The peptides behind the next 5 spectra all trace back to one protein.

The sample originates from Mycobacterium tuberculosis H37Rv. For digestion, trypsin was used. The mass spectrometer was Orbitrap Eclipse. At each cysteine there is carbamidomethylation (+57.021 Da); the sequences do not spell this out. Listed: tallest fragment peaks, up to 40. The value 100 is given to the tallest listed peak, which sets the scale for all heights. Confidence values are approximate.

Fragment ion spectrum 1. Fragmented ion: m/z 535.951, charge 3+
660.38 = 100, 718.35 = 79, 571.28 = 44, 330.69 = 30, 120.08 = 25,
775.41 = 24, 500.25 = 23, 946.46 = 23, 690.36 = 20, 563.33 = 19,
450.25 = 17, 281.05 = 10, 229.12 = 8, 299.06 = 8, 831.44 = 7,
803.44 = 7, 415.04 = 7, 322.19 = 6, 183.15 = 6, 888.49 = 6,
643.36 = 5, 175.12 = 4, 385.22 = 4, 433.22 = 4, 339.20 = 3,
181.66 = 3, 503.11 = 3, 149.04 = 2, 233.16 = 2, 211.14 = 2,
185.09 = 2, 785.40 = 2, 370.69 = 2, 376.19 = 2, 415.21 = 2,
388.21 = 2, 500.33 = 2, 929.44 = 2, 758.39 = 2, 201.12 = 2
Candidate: RIDDAFLDPLQFR - 0.99
Identified fragments:
- y1, 175.12
- y2, 322.19
- y3, 450.25
- y4, 563.33
- y5, 660.38
- y5++, 330.69
- y6, 775.41
- y6++, 388.21
- y7, 888.49
- b3, 385.22
- b4, 500.25
- b5, 571.28
- b6, 718.35
- b7, 831.44
- b8, 946.46
- y3-NH3, 433.22
- y5-NH3, 643.36
- b8-NH3, 929.44
- a6, 690.36
- a7, 803.44
- int PL-CO, 183.15
- int ID-CO, 201.12
- int PL, 211.14
- int ID, 229.12
- int PLQ, 339.20
- int FLD, 376.19
- F immonium, 120.08

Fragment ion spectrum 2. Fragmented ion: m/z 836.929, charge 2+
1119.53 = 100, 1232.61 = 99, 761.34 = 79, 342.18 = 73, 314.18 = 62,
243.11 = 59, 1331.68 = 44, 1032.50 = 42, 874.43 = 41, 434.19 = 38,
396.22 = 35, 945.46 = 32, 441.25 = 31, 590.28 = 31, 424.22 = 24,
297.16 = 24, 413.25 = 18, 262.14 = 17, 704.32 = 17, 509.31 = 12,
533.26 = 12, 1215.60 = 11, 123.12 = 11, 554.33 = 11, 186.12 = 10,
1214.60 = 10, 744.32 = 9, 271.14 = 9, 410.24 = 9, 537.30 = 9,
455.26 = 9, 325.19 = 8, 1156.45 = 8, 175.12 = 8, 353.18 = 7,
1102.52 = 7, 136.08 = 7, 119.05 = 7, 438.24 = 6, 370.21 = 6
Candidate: AGNVVLSSAIGNGVGDDK - 0.99
Identified fragments:
- y2, 262.14
- y4, 434.19
- y5, 533.26
- y6, 590.28
- y7, 704.32
- y8, 761.34
- y9, 874.43
- y10, 945.46
- y11, 1032.50
- y12, 1119.53
- y13, 1232.61
- y14, 1331.68
- b3, 243.11
- b4, 342.18
- b5, 441.25
- b6, 554.33
- y8-NH3, 744.32
- y13-H2O, 1214.60
- y13-NH3, 1215.60
- b5-NH3, 424.22
- b6-NH3, 537.30
- a4, 314.18
- a5, 413.25
- int GNV, 271.14
- int GNVV, 370.21

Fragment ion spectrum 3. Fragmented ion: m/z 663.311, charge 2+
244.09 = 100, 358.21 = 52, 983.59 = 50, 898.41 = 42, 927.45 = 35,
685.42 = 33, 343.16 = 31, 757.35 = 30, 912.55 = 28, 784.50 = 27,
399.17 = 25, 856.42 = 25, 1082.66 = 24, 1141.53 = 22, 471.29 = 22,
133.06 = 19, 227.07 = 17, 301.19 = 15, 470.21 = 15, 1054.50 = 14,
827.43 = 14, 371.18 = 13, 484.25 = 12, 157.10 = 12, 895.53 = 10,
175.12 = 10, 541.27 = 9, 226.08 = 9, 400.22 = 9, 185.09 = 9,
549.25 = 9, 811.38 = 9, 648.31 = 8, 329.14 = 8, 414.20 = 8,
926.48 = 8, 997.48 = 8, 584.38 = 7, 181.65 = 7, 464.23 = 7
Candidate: SPSGVSYVMENR - 0.99
Identified fragments:
- y1, 175.12
- y4, 549.25
- y5, 648.31
- y6, 811.38
- y7, 898.41
- y8, 997.48
- y9, 1054.50
- y10, 1141.53
- b2, 185.09
- b4, 329.14
- a2, 157.10
Looks chimeric with: DQVAQVTLIGPGK (2+, m/z 663.38): b2 244.09, y3 301.19, b3 343.16, y4 358.21, b4 414.20, y5 471.29, y6 584.38, y7 685.42, y8 784.50, y9 912.55, y10 983.59, y11 1082.66

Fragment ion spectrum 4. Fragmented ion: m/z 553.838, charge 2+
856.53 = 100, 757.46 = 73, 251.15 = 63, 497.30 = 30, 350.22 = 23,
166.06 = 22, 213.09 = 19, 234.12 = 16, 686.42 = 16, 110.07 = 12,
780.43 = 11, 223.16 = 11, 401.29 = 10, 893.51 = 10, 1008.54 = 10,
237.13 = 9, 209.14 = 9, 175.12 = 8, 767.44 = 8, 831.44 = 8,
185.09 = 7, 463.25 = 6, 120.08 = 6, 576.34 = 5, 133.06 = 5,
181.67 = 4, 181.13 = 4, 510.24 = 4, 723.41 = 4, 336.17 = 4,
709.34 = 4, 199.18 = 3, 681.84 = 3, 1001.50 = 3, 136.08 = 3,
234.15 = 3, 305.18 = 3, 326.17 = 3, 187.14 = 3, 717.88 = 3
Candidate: IHVAGIDLIR - 0.99
Identified fragments:
- y1, 175.12
- y3, 401.29
- y6, 686.42
- y7, 757.46
- y8, 856.53
- y9++, 497.30
- b2, 251.15
- b3, 350.22
- a2, 223.16
- int HV-CO, 209.14
- int HV, 237.13
- H immonium, 110.07

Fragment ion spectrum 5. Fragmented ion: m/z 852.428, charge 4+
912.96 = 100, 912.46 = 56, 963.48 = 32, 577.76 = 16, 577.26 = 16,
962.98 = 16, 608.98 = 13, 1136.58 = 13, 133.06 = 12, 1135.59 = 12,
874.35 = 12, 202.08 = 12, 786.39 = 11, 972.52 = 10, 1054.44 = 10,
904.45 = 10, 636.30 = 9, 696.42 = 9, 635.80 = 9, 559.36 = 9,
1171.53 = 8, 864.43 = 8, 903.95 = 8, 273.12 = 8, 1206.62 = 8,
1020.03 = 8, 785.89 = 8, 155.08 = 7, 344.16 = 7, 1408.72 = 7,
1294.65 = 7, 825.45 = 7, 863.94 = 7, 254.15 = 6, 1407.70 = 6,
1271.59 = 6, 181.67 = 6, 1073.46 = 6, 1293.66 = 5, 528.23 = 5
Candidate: NSAATNEADPTVVVLTPGVYNSAYFEHSLLAR - 0.99
Identified fragments:
- y5, 559.36
- y6, 696.42
- y7, 825.45
- y8, 972.52
- y9, 1135.59
- y10, 1206.62
- y11, 1293.66
- y12, 1407.70
- y13++, 785.89
- y15++, 863.94
- y16++, 912.46
- y17++, 962.98
- b2, 202.08
- b3, 273.12
- b4, 344.16
- b9, 874.35
- b12, 1171.53
- y16-NH3++, 903.95
- b11-H2O, 1054.44
- int PG, 155.08
- int PGV, 254.15
- y13++ isotope, 786.39
- y15++ isotope, 864.43
- y16-NH3++ isotope, 904.45
- y16++ isotope, 912.96
- y17++ isotope, 963.48
- y11 isotope, 1294.65

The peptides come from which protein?
Uncharacterized protein Rv2411c (Rv2411c, P9WLA9).

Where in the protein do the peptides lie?
IHVAGIDLIR (167-176), SPSGVSYVMENR (191-202), NSAATNEADPTVVVLTPGVYNSAYFEHSLLAR (234-265), RIDDAFLDPLQFR (301-313), AGNVVLSSAIGNGVGDDK (329-346).

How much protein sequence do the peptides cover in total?
The peptides include 85 of the 551 residues of the protein (15%).